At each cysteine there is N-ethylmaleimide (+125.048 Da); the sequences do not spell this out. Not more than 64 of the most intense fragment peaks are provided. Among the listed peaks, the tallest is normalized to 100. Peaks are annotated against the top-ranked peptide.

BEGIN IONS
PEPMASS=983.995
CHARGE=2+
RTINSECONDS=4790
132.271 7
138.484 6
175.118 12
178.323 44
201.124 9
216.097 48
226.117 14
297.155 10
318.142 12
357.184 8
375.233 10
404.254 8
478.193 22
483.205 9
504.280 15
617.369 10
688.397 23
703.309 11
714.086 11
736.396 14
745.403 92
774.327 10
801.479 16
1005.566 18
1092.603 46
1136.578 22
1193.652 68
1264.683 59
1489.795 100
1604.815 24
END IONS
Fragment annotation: 1489.795 y14, 745.403 y14^2, 1193.652 y11, 1264.683 y12, 216.097 b2, 1092.603 y10, 1604.815 y15, 688.397 y6, 478.193 b4, 1005.566 y9, 801.479 y7, 504.280 y4, 736.396 y14-H2O^2, 226.117 internal PQ, 175.118 y1, 703.309 b6, 617.369 y5, 297.155 internal PQA, 375.233 y3, 774.327 b7, 201.124 internal SI
Call: TNFDPQATSGFIAIESIR
P(correct): 99%
Mods: none; Chemical formula: C87H135N23O29; Intensity explained: 83%; Backbone bonds with an ion: 13 of 17; Peptide ends: one end was not made by the enzyme; Order not fixed by the main ion series: T1-N2, P5-Q6, G10-F11, S16-I17

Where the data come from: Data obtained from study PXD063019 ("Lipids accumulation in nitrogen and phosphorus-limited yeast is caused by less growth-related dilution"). The study's record names Yarrowia lipolytica and Rhodotorula toruloides. The peptides result from digestion with trypsin. Fragmentation was carried out by HCD.